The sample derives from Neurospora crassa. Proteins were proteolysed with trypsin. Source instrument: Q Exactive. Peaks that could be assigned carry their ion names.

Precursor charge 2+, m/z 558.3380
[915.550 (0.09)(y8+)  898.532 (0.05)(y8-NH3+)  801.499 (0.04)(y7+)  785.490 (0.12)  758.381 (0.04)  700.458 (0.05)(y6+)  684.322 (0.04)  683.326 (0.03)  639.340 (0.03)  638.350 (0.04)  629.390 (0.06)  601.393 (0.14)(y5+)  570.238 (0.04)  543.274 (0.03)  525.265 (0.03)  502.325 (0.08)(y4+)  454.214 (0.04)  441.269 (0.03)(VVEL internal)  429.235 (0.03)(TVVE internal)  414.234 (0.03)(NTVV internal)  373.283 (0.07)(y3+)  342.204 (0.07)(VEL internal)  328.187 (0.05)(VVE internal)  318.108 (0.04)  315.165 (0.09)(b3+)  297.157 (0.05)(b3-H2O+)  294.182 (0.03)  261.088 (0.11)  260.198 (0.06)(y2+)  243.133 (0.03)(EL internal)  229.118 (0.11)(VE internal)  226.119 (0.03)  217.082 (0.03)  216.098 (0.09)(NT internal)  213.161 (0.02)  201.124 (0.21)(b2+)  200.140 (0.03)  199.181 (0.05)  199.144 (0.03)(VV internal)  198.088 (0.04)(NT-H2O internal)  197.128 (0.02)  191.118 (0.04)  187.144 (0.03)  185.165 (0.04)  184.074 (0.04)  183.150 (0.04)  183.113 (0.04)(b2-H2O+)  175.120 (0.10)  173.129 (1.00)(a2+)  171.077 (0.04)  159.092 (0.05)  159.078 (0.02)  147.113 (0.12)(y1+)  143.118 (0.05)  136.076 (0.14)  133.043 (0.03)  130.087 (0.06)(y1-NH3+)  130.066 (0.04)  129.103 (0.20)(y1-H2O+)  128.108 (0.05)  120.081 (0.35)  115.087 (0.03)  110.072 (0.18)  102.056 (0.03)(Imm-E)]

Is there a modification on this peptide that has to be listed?
Modifications to report: none.

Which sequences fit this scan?
SINTVVELLK 99%

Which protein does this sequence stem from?
GTPase FZO1 (uvs-5, Q7RXS3), residues 128 to 137.

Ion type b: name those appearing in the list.
b2 and b3.

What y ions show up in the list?
y1, y2, y3, y4, y5, y6, y7 and y8.